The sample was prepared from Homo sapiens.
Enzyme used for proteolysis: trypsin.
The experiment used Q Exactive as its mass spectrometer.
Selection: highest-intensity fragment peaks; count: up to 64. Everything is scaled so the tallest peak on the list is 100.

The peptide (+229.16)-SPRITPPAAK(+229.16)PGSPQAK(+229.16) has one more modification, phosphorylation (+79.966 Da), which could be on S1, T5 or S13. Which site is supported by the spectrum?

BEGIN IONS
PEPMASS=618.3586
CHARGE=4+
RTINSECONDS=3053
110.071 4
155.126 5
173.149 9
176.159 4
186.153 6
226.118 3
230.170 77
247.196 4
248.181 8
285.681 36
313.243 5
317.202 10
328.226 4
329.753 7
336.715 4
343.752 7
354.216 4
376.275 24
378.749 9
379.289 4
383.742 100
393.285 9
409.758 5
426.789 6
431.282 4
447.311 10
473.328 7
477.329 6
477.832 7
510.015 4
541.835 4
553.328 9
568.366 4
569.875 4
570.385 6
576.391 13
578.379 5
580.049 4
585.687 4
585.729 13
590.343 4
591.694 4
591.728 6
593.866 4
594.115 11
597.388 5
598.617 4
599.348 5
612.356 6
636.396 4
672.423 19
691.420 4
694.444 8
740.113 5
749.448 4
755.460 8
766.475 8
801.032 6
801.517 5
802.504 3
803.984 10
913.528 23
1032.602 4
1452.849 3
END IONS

The modification resides on T5; written in full, (+229.16)-SPRIT(+79.97)PPAAK(+229.16)PGSPQAK(+229.16). The evidence from b3^2 at 285.681 and b1 at 317.202 fits T5 and not S1. ion(s): y11^2 at 755.460, y12^2 at 803.984 and y7 at 913.528 | fits: T5 | does not fit: S13.

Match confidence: near certain, 99%
Interpreted peaks:
226.118 → PQ internal
230.170 → whole tag
285.681 → b3^2
317.202 → b1
336.715 → y4^2
376.275 → y1
383.742 → b5-H3PO4^2
447.311 → y2
553.328 → b3-NH3
593.866 → prec-H3PO4^4
594.115 → prec-H3PO4^4 iso1
597.388 → PAAK(+229.16) internal
672.423 → y4
694.444 → PPAAK(+229.16) internal
755.460 → y11^2
766.475 → b5-H3PO4
803.984 → y12^2
913.528 → y7